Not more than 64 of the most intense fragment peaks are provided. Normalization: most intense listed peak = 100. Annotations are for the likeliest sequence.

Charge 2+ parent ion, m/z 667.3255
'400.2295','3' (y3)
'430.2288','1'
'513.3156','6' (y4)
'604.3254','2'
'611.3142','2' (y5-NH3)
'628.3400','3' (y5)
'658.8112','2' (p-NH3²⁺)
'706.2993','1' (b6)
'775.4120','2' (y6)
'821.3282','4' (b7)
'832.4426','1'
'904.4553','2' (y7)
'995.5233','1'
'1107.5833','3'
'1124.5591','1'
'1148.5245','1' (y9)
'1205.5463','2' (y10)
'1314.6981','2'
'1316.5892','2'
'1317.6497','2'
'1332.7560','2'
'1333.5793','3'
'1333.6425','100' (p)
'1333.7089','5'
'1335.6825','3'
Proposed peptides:
1. KGDEEFDLPQR: high, 99%
Modifications: none
Precursor error: +4.1 ppm
Explained intensity: 82%
Cleavages seen: 7 of 10
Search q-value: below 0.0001
Neutral mass: 1332.636 Da
Stretches of unproven order: D3-E4, P9-R11

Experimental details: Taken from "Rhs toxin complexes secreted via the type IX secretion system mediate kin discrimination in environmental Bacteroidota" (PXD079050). Source organism: Chryseobacterium nematophagum. The sample: material: culture supernatant (secreted proteins); genotype: wild type; time: overnight culture; extract: TCA precipitation. The peptides come from proteins digested with trypsin. Data were collected on timsTOF HT.